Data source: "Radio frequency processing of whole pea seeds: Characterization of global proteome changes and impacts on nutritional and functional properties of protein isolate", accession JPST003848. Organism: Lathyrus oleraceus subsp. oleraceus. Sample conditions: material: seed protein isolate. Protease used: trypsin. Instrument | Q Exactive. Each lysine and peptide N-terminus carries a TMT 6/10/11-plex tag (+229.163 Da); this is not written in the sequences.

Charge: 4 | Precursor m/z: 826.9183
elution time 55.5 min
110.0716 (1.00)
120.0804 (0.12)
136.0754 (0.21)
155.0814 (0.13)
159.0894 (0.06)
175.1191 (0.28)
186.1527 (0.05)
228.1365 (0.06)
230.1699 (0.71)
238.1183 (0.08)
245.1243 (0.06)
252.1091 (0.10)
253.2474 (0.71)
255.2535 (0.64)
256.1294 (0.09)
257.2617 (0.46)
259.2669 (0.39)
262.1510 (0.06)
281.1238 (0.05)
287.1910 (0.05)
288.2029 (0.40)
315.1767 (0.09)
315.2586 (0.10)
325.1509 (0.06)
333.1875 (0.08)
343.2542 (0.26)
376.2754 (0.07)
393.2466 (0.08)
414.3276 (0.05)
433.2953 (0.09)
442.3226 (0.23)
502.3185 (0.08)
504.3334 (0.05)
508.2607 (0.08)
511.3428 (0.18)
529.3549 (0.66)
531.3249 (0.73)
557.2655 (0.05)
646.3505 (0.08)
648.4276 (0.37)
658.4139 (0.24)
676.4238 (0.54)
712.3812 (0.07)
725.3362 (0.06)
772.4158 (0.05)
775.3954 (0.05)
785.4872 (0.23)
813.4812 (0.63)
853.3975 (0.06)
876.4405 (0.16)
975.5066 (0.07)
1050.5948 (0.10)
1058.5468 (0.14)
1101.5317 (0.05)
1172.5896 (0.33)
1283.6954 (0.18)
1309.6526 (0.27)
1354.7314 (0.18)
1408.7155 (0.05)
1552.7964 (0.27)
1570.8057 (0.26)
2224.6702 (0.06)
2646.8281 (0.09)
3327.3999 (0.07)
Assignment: LVSFHPGTSAGASEVYVHNM[Oxidation]VTEDGLVSR (very strong, 99%)
PTMs: oxidation on M20
Molecular formula: C141[13C]4H227N38[15N]O47S
Share of listed intensity explained: 70%
Organism: Pisum sativum
Neutral mass: 3303.644 Da
Order taken from the database: P6-G11, S13-E14, V15-M20, G25-V27
Peak annotations: y1+ at 175.1191; y2+ at 262.1510; y5+ at 531.3249; y6+ at 646.3505; y7+ at 775.3954; y8+ at 876.4405; y9+ at 975.5066; b1+ at 343.2542; b2+ at 442.3226; b3+ at 529.3549; b4+ at 676.4238; b5+ at 813.4812; b11+ at 1283.6954; b12+ at 1354.7314; b14+ at 1570.8057; y2-NH3+ at 245.1243; y10-CH4SO+ at 1058.5468; y11-CH4SO+ at 1172.5896; y12-CH4SO+ at 1309.6526; y13-CH4SO+ at 1408.7155; b3-H2O+ at 511.3428; b4-H2O+ at 658.4139; b8-H2O+ at 1050.5948; b13-H2O++ at 712.3812; b14-H2O+ at 1552.7964; a1+ at 315.2586; a2+ at 414.3276; a4+ at 648.4276; a5+ at 785.4872; PG internal at 155.0814; PGT-H2O internal at 238.1183; HN internal at 252.1091; PGT internal at 256.1294; imm. H at 110.0716; imm. F at 120.0804; imm. Y at 136.0754; cleaved tag at 230.1699